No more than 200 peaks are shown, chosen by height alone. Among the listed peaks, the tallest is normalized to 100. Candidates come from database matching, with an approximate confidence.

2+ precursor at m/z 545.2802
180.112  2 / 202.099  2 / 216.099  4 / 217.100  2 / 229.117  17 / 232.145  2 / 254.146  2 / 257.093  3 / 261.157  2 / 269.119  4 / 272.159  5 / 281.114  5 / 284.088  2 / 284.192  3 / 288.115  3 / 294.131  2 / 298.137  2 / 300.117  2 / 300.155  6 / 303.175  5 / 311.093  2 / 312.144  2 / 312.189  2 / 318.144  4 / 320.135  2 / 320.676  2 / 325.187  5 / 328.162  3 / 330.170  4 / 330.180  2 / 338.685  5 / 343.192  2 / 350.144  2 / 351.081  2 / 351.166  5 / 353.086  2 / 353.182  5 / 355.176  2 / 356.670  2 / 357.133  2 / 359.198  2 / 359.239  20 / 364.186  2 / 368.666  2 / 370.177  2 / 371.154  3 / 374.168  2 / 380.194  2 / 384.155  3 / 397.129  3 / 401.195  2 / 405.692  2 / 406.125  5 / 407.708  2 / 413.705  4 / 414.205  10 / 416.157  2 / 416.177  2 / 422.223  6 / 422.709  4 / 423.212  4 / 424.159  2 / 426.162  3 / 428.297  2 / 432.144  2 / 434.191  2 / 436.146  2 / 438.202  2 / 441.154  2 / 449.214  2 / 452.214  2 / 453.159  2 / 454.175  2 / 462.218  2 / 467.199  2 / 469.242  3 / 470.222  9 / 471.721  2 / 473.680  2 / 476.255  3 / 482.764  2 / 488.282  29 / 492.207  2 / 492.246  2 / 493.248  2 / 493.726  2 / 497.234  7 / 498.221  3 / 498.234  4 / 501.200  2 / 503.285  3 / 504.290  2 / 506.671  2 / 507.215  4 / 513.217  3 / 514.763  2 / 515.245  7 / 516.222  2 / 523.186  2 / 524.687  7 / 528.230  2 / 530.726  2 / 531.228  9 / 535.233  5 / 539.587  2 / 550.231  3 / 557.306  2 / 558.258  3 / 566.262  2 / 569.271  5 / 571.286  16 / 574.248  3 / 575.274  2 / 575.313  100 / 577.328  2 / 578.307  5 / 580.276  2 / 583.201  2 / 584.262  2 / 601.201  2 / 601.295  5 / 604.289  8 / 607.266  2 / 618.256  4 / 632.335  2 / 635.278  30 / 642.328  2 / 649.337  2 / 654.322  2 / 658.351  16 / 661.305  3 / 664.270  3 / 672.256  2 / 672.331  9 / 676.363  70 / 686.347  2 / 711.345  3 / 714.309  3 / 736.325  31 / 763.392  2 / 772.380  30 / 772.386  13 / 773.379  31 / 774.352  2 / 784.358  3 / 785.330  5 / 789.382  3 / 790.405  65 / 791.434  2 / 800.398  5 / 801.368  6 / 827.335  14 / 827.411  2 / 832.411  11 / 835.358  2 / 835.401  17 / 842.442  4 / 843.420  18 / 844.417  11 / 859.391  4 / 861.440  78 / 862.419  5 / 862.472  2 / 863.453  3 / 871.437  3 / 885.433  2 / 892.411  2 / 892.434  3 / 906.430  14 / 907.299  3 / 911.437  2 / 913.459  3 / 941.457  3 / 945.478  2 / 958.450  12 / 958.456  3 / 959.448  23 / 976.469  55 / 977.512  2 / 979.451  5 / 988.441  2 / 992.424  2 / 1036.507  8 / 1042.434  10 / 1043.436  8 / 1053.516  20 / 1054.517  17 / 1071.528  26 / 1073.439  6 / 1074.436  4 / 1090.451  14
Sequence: LDANTSEAIR
P(correct): 0.99
Modified residues: none; Elemental formula: C44H76N14O18; Calculated mass: 1088.5462 Da; Error: -0.3 ppm; Protein match: Conserved hypothetical membrane protein (CCNA_01724, A0A0H3C8N5); Protein positions: 194-203; Taxon: Caulobacter vibrioides; Order not fixed by the main ion series: A8-R10
What each peak is:
- y5, 575.313
- y8, 861.440
- y6, 676.363
- y7, 790.405
- y9, 976.469
- y7-NH3, 773.379
- y4, 488.282
- y9-NH3, 959.448
- y3, 359.239
- b2, 229.117
- y6-H2O, 658.351
- y7-H2O, 772.386
- b5, 515.245
- b5-H2O, 497.234
- b3, 300.155
- y8-H2O 2+, 422.223
- y6 2+, 338.685
- a3, 272.159
- b8-NH3, 785.330
- y8-NH3 2+, 422.709
- b5-H2O M+1, 498.234
- y6-NH3 2+, 330.170
- y8-NH3 2+ M+1, 423.212
- internal NT, 216.099
- b5-NH3, 498.221
- y9-H2O, 958.456
- y5-H2O, 557.306
- b6-H2O, 584.262
- internal ANTS, 374.168

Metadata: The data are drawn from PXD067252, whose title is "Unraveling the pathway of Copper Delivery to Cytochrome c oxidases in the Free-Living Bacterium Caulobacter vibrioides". Sample from Caulobacter vibrioides NA1000. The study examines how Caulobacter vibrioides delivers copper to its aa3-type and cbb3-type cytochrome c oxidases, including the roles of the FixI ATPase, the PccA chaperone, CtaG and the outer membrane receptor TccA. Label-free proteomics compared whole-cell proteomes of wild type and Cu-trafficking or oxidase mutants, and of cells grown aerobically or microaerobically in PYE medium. Experimental condition: strain: NA1000; material: whole cells. Digest: trypsin. Instrument: timsTOF Pro.